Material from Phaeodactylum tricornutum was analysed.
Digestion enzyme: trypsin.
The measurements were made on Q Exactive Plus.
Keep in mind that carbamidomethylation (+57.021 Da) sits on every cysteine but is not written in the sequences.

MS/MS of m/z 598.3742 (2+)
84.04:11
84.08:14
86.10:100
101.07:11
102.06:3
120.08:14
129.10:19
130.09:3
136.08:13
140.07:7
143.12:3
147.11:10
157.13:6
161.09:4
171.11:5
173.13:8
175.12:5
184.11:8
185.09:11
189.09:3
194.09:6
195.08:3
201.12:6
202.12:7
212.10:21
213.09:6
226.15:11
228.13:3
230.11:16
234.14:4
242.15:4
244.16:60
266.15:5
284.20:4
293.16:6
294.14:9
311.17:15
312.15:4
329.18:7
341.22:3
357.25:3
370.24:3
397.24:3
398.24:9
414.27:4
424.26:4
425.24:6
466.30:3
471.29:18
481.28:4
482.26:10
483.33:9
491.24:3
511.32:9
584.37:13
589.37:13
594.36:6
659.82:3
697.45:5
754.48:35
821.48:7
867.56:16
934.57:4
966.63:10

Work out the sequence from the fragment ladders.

Precursor m/z 598.3742, charge 2+, neutral mass 1194.734 Da.

y series, C-terminal end first, starting from the mass of water plus a proton (19.018):
y1 147.11: +128.09 = K
y2 244.16: +97.05 = P
y3 357.25: +113.09 = L/I
y4 414.27: +57.02 = G
y5 471.29: +57.02 = G
y6 584.37: +113.08 = L/I
y7 697.45: +113.08 = L/I
y8 754.48: +57.03 = G
y9 867.56: +113.08 = L/I
y10 966.63: +99.07 = V
Difference between MH+ and the last y ion: 229.11 = a gap that may be Q + T (this step gives no order)

b-ion series, N-terminus onward, starting at 1.007 (a proton):
b2 230.11: +229.10 = a gap that may be Q + T (this step gives no order)
b3 329.18: +99.07 = V

So far the sequence reads [229.10 Da]VLGLLGGLPK, with masses in place of the unread parts. Each L may be isoleucine.

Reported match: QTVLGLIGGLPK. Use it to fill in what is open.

The gap of 229.10 is QT, calculated 229.106.
Calculated mass 1194.734 Da; observed 1194.734 Da.

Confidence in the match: 99%
Marked peaks: imm. L/I (86.10) | y2 (244.16) | y8 (754.48) | b2-H2O (212.10) | y1-H2O (129.10) | y5 (471.29) | b2 (230.11) | y9 (867.56) | b3-H2O (311.17) | imm. K-NH3 (84.08) | y6 (584.37) | prec-H2O++ (589.37) | y2-H2O (226.15) | imm. Q-NH3 (84.04) | a1 (101.07) | y1 (147.11) | b5-NH3 (482.26) | y10 (966.63) | internal TV-CO (173.13) | a2 (202.12) | b9-H2O (821.48) | b3 (329.18) | internal TV (201.12) | b4-NH3 (425.24) | b6-H2O (594.36) | b2-NH3 (213.09) | y7 (697.45) | internal LG (171.11) | internal LGL (284.20) | b10-H2O (934.57) | b4-H2O (424.26) | b5-H2O (481.28) | y4 (414.27) | y1-NH3 (130.09) | y4-NH3 (397.24) | internal GLIG (341.22) | y3 (357.25) | internal IGG (228.13) | internal LG-CO (143.12)